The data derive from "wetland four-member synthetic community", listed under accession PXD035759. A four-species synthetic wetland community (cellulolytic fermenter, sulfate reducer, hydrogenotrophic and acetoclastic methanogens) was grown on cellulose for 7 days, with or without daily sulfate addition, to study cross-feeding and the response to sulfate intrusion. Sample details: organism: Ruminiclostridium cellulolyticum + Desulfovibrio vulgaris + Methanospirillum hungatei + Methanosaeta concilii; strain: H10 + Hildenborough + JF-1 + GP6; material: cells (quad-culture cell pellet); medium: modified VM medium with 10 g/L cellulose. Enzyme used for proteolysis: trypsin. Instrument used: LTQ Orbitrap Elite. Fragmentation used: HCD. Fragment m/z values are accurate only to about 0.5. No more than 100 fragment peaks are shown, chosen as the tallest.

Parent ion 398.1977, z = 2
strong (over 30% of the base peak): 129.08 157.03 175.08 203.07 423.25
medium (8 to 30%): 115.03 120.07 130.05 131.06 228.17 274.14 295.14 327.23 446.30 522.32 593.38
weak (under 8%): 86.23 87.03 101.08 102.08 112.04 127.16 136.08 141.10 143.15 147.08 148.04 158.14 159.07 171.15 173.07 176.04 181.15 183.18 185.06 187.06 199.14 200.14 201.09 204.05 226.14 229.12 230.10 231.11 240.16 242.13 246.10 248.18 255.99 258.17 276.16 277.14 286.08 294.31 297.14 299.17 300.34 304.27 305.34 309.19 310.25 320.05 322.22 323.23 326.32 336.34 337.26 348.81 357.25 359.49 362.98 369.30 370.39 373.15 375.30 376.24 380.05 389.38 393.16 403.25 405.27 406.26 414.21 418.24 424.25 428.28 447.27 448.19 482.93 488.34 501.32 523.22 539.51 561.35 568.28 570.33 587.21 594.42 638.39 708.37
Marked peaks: {"y(1) +E": 148.04, "y(2) +F": 295.14, "y(3) +K": 423.25, "y(4) +V": 522.32, "y(5) +A": 593.38, "y(6) +D": 708.37, "b(2) +SD": 203.07, "b(3) +A": 274.14, "b(4) +V": 373.15, "b(5) +K": 501.32, "y(3)-H2O": 405.27, "b(2)-H2O": 185.06, "a(2)": 175.08, "a(3)": 246.10, "imm F": 120.07, "y(3) isotope": 424.25, "y(4) isotope": 523.22, "y(5) isotope": 594.42}
Suggested sequence: SDAVKFE
Certainty: high, 99%
Runners-up: none close
PTMs: none
Share of listed intensity explained: 33%
Source protein: SLH domain-containing protein (Ccel_3398, B8I1Q1)
Position in protein: 310-316
Taxon: Ruminiclostridium cellulolyticum
Precursor neutral mass: 794.381 Da
Order not shown by the fragments: none